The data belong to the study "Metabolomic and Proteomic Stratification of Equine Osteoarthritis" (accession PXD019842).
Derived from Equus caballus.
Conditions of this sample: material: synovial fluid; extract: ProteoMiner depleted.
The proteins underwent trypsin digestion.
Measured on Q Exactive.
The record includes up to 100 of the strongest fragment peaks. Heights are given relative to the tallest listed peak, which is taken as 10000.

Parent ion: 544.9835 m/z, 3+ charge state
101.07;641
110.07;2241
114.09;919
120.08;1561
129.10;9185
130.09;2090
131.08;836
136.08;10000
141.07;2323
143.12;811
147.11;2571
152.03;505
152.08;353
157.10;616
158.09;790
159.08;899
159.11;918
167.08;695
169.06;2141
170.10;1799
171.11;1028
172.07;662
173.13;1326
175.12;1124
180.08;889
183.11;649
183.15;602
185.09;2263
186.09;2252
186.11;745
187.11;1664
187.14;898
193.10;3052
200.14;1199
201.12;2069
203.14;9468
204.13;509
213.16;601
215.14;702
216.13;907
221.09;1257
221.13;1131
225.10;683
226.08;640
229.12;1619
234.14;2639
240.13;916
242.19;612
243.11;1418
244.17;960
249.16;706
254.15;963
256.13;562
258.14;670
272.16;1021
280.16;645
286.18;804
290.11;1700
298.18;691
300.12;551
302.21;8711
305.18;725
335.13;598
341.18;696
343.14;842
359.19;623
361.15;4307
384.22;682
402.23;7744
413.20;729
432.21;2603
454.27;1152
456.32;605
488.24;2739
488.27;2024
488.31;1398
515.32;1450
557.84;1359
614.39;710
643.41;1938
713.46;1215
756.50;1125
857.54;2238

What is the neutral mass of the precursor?
The calculation (m/z − 1.00728) × 3 returns 1631.929 Da.

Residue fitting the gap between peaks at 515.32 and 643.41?
Delta = 128.09; match: lysine (K) (residue mass 128.09).

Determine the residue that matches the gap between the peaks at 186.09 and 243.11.
Observed difference: 57.02. Matching residue: glycine (G). Residue mass: 57.02.

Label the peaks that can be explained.
147.11 y1+ +K | 234.14 y2+ +S | 305.18 y3+ +A | 402.23 y4+ +P | 515.32 y5+ +I | 643.41 y6+ +K | 756.50 y7+ +I | 857.54 y8+ +T | 557.84 y11++ +GTV | 614.39 y12++ +L | 186.09 b2+ +AN | 243.11 b3+ +G | 129.10 y1-H2O+ | 130.09 y1-NH3+ | 216.13 y2-H2O+ | 384.22 y4-H2O+ | 249.16 y5-H2O++ | 169.06 b2-NH3+ | 225.10 b3-H2O+ | 226.08 b3-NH3+ | 158.09 a2+ | 240.13 internal GTV-H2O | 254.15 internal LGT-H2O | 256.13 internal PAS | 258.14 internal GTV | 272.16 internal LGT | 335.13 internal NGY | 359.19 internal GTVT | 456.32 internal TIKI | 136.08 imm. Y

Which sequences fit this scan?
1) ANGYLGTVTIKIPASK, probability 99%